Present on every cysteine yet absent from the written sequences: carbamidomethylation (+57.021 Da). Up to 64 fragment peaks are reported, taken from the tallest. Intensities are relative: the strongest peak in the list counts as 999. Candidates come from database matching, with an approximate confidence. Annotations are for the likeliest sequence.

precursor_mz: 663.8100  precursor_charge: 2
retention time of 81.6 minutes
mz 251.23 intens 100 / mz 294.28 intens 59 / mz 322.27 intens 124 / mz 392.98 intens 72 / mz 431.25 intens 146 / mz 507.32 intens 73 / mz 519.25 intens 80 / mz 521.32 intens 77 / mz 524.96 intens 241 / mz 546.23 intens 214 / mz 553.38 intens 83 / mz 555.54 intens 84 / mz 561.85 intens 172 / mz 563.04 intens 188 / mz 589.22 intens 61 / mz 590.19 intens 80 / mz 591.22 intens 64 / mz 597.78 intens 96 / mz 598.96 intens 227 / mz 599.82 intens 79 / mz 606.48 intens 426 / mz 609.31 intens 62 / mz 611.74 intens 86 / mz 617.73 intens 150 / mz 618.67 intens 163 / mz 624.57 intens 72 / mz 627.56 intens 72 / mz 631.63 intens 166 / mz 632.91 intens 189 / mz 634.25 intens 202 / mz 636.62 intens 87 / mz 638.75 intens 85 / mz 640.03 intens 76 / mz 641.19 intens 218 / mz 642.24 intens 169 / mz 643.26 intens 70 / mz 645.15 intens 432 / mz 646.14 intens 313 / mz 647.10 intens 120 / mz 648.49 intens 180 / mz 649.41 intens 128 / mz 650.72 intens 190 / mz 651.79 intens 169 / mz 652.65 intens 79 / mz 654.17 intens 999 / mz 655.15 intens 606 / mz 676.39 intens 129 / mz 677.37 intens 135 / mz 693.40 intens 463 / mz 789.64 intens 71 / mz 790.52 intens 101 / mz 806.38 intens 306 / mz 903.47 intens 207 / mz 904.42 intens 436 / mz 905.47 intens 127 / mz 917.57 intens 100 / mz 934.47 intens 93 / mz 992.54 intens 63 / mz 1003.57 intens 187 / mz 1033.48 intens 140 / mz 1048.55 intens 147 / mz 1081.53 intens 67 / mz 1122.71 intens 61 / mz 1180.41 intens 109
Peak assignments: 294.28 y2; 431.25 y3; 546.23 y4; 693.40 y5; 806.38 y6; 934.47 y7; 1048.55 y8; 524.96 y8^2; 606.48 y9^2; 392.98 b3; 521.32 b4; 634.25 b5; 1033.48 b8; 1180.41 b9; 251.23 a2
First choice: DYNQLFDHFK (confidence 0.99)
Chemical formula: C62H83N15O18; Error: +1.1 ppm; Intensity explained: 26%; Bond coverage: 9 of 9; Source protein: E3 ubiquitin-protein ligase HEL2 (HEL2, Q05580); Organism: Saccharomyces cerevisiae; Precursor neutral mass: 1325.605 Da; Order not fixed by the main ion series: none

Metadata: The biological material was derived from Saccharomyces cerevisiae. Sample details: material: daughter cells; treatment: alpha-factor synchronization; time: one cell cycle after G1 release; fraction: fraction 8. The peptides result from digestion with trypsin. The peptides were measured on LTQ Orbitrap. Fragment tolerance: 0.5 m/z.